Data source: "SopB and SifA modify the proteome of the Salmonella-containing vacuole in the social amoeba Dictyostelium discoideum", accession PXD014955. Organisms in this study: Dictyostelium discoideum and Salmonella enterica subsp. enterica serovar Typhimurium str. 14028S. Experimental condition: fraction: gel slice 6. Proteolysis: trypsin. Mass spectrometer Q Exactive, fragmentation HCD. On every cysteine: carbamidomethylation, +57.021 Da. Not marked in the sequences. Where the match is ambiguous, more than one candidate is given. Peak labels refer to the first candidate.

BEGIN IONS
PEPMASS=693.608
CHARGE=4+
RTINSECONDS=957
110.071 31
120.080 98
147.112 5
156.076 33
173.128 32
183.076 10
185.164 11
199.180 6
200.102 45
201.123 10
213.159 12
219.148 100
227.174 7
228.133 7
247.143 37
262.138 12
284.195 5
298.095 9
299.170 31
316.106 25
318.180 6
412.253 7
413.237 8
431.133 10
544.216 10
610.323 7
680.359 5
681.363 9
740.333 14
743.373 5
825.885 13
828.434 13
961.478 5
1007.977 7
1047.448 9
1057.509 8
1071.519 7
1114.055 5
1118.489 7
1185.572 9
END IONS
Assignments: 156.08 -> y1 +H, 316.11 -> y2 +C, 431.13 -> y3 +D, 544.22 -> y4 +L, 740.33 -> y6 +PV, 1047.45 -> y9 +GYS, 1118.49 -> y10 +A, 825.89 -> y15^2, 1007.98 -> y18^2 +LNH, 1057.51 -> y19^2 +V, 1114.06 -> y20^2 +I, 247.14 -> b2 +FV, 318.18 -> b3 +A, 298.10 -> y2-H2O, 219.15 -> a2, 185.16 -> VI-CO internal, 200.10 -> AQ internal, 213.16 -> VI internal, 228.13 -> QV internal, 299.17 -> VAQ internal, 412.25 -> AQVI internal, 110.07 -> immonium H, 120.08 -> immonium F
Best match: FVAQVIVLNHPGQIHAGYSPVLDCH 0.99
PTMs: only the fixed ones; Formula: C126H191N35O34S; Monoisotopic mass: 2770.4013 Da; Explained intensity: 77%; Bond coverage: 13 of 24; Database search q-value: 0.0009; Measured neutral mass: 2770.403 Da; Termini: one end was not made by the enzyme; Order taken from the database: F1-V2, Q4-V5, L8-H10, P11-H15, G17-S19, P20-V21